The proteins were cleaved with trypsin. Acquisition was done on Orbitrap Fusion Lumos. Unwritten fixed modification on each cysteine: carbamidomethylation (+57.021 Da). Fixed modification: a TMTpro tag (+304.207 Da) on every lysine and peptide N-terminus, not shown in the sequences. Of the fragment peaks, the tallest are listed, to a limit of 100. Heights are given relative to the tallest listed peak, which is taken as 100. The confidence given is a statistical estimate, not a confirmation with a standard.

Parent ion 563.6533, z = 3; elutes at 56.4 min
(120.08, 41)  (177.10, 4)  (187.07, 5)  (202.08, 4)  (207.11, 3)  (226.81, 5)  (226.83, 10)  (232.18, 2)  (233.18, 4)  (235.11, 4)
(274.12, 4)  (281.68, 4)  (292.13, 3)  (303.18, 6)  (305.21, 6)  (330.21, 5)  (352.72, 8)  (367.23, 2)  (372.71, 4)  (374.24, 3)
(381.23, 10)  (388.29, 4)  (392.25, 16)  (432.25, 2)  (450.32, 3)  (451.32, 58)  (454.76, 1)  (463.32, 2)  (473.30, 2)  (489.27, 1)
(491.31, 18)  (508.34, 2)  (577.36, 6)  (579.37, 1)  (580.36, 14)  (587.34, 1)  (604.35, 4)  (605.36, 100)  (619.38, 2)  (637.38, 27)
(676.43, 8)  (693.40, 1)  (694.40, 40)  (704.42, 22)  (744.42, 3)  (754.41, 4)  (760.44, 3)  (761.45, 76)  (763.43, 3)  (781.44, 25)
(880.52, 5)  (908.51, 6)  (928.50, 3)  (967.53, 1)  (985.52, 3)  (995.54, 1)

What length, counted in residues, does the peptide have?
The peptide has 11 residues.

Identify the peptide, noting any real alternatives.
SVNVGFSGGEK, 0.99

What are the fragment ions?
120.08: immonium F, 187.07: internal GE, 202.08: internal SGG, 207.11: internal FS-CO, 235.11: internal FS, 274.12: internal GFS-H2O, 281.68: y2-H2O++, 292.13: internal GFS, 305.21: whole tag, 392.25: b1, 451.32: y1, 463.32: a2, 473.30: b2-H2O, 491.31: b2, 577.36: a3, 580.36: y2, 587.34: b3-H2O, 605.36: b3, 619.38: y3-H2O, 637.38: y3, 676.43: a4, 694.40: y4, 704.42: b4, 744.42: b5-NH3, 761.45: b5, 763.43: y5-H2O, 781.44: y5, 880.52: a6, 908.51: b6, 928.50: y6, 985.52: y7, 995.54: b7